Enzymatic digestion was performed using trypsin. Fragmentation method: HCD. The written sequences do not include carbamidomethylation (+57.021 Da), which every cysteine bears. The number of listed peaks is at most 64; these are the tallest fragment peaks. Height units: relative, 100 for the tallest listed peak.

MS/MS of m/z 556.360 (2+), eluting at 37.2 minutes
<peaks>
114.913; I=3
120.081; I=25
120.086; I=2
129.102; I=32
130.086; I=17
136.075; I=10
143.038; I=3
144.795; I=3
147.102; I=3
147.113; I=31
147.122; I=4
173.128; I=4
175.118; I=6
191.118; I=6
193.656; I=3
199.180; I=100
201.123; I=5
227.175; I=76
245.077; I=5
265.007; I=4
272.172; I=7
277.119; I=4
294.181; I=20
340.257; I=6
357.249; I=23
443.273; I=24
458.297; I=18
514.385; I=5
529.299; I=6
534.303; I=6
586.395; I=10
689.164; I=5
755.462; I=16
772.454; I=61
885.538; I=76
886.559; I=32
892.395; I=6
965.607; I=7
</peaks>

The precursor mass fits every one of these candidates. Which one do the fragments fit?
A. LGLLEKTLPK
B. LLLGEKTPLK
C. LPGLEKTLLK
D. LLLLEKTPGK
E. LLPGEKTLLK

Choose B, LLLGEKTPLK. The counts of b and y ions that match are 6 for A, 11 for B, 2 for C, 7 for D and 5 for E.

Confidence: 90%
Ions assigned: 199.180: a(2), 227.175: b(2), 885.538: y(8), 772.454: y(7), 129.102: y(1)-H2O, 147.113: y(1), 443.273: y(8)++, 357.249: y(3), 458.297: y(4), 130.086: y(1)-NH3, 755.462: b(7), 586.395: y(5), 965.607: b(9), 340.257: b(3)